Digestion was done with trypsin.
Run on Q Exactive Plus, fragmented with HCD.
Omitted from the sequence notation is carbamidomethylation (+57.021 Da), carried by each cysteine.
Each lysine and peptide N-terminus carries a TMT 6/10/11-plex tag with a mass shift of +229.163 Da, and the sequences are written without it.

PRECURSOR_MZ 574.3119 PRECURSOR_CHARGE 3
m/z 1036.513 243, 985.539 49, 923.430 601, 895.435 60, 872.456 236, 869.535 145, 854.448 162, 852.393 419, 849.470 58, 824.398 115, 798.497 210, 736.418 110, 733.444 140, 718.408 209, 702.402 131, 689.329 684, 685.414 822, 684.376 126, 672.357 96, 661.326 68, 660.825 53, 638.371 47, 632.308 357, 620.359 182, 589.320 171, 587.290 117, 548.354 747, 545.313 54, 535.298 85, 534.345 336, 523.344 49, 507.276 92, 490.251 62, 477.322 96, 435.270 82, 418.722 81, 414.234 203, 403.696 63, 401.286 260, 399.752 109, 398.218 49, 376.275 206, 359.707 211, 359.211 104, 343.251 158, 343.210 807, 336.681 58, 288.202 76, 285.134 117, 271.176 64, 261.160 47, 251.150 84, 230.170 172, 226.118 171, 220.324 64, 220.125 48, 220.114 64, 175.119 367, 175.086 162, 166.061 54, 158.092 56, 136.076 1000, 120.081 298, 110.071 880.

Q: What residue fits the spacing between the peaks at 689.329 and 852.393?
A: The spacing of 163.064 matches tyrosine (Y), whose residue mass is 163.063.

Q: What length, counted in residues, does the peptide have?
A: Number of residues: 13.

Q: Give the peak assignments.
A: y1 +R (175.12); y2 +I (288.20); y3 +L (401.29); y4 +F (548.35); y5 +H (685.41); y5^2+ (343.21); y6 +I (798.50); y6^2+ (399.75); y7 +A (869.54); y7^2+ (435.27); y9^2+ +GY (545.31); b1 +E (359.21); b4 +TGD (632.31); b5 +G (689.33); b6 +Y (852.39); b7 +A (923.43); b8 +I (1036.51); b9^2+ +H (587.29); b10^2+ +F (660.83); y1-NH3 (158.09); y2-NH3 (271.18); a6 (824.40); a7 (895.44); int IH (251.15); int FL (261.16); int HF (285.13); int IHF (398.22); H immonium (110.07); F immonium (120.08); Y immonium (136.08); cleaved tag (230.17); b10^2+ iso1 (661.33)

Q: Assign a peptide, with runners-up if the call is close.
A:
1) ETGDGYAIHFLIR, high, 99%

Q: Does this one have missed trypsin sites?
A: Zero.

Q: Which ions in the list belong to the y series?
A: y1, y2, y3, y4, y5, y6, y7 and y9.

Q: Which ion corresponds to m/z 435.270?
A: The annotation at m/z 435.270 is y7^2+, which stands for the last 7 residues (AIHFLIR), charge 2+.

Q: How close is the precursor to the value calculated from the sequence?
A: The error is -0.5 ppm, given a calculated m/z of 574.3122.